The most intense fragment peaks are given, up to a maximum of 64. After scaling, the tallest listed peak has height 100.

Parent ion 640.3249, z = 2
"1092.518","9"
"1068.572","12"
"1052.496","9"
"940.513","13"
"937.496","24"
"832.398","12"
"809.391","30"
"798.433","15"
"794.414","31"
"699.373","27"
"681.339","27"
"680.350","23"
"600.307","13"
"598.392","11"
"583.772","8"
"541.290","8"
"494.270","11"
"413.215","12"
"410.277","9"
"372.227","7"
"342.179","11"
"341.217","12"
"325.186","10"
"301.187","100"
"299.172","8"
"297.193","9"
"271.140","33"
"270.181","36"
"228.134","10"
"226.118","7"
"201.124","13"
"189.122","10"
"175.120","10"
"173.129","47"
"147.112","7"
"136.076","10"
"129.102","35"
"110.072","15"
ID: INDKEWYVGR, probability 99%
Mods: none | Calculated mass: 1278.6357 Da | Precursor mass error: -0.3 ppm | Intensity explained: 21% | Cleavages seen: 7 of 9 | Order not shown by the fragments: Y7-G9
Matched peaks:
"1092.518","9" n/a
"1068.572","12" n/a
"1052.496","9" y8
"940.513","13" n/a
"937.496","24" y7
"832.398","12" n/a
"809.391","30" y6
"798.433","15" n/a
"794.414","31" n/a
"699.373","27" n/a
"681.339","27" n/a
"680.350","23" y5
"600.307","13" b5
"598.392","11" n/a
"583.772","8" y9++
"541.290","8" n/a
"494.270","11" y4
"413.215","12" n/a
"410.277","9" n/a
"372.227","7" n/a
"342.179","11" n/a
"341.217","12" n/a
"325.186","10" n/a
"301.187","100" n/a
"299.172","8" n/a
"297.193","9" n/a
"271.140","33" n/a
"270.181","36" n/a
"228.134","10" b2
"226.118","7" n/a
"201.124","13" n/a
"189.122","10" n/a
"175.120","10" y1
"173.129","47" n/a
"147.112","7" n/a
"136.076","10" Y immonium
"129.102","35" n/a
"110.072","15" n/a

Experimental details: The protein sample was treated with trypsin for digestion. Data were collected on Q Exactive.